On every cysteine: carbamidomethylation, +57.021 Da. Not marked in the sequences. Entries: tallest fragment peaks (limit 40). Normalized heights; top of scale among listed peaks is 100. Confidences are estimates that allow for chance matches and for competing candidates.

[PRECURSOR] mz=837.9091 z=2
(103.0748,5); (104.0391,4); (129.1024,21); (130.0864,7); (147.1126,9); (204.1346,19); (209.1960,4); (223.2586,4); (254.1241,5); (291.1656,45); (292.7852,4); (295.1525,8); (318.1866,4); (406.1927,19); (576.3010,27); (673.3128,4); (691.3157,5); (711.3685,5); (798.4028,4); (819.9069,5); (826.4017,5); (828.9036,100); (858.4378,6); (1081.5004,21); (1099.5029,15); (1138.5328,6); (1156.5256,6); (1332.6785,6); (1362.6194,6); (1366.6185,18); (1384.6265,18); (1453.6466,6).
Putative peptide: (ac)-NRPTSISWDGLDSGK
Estimated confidence: 0.65
Measured neutral mass: 1673.804 Da
Fragment assignments: y1 = 147.1126, y2 = 204.1346, y3 = 291.1656, y4 = 406.1927, y6 = 576.3010, y7 = 691.3157, y13 = 1362.6194, b6 = 711.3685, b7 = 798.4028, b9 = 1099.5029, b10 = 1156.5256, b12 = 1384.6265, y1-H2O = 129.1024, y1-NH3 = 130.0864, y7-H2O = 673.3128, b2-H2O = 295.1525, b9-H2O = 1081.5004, b10-H2O = 1138.5328, b12-H2O = 1366.6185, b13-H2O = 1453.6466, p-H2O^2 = 828.9036

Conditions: organism=Homo sapiens. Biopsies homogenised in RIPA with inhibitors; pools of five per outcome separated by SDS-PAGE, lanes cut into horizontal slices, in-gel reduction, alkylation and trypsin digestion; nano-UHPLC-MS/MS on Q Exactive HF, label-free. Recorded for this sample: run type: fraction series; material: kidney cortex biopsy, pooled; fraction: gel slice 20. Proteins were subjected to digestion with trypsin. These spectra were measured on Q Exactive HF.